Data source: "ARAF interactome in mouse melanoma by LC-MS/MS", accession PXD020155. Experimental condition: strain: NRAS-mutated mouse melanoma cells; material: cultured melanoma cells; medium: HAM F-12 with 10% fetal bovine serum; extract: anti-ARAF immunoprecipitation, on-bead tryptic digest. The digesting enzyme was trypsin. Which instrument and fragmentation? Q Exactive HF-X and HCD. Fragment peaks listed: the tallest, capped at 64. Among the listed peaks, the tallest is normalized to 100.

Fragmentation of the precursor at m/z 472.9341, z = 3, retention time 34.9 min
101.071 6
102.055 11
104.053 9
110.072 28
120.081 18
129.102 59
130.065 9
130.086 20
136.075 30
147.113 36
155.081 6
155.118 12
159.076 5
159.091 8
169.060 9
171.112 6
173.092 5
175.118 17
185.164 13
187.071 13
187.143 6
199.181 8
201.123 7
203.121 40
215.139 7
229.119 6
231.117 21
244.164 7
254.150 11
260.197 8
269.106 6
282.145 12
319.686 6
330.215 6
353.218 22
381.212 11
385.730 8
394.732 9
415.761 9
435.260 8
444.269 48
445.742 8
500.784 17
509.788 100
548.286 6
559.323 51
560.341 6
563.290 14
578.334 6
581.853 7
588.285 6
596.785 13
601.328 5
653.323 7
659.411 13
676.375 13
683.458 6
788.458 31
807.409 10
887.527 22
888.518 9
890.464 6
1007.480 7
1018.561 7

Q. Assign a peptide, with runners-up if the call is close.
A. EGLVMVEVRKEK
P(correct): 0.99

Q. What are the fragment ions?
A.
m/z 102.055: a1
m/z 104.053: imm M
m/z 129.102: y1-H2O
m/z 130.086: y1-NH3
m/z 147.113: y1
m/z 159.076: a2
m/z 169.060: b2-H2O
m/z 171.112: int GL
m/z 187.071: b2
m/z 201.123: int VE-CO
m/z 203.121: int VM-CO
m/z 229.119: int VE
m/z 231.117: int VM
m/z 282.145: b3-H2O
m/z 330.215: y5²⁺
m/z 381.212: b4-H2O
m/z 385.730: y6-H2O²⁺
m/z 394.732: y6²⁺
m/z 435.260: y7-H2O²⁺
m/z 444.269: y7²⁺
m/z 500.784: y8-H2O²⁺
m/z 509.788: y8²⁺
m/z 559.323: y9²⁺
m/z 560.341: y4
m/z 659.411: y5
m/z 788.458: y6
m/z 887.527: y7
m/z 1018.561: y8

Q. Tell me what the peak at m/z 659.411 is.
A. m/z 659.411 represents y5, namely the last 5 residues (VRKEK), charge 1+.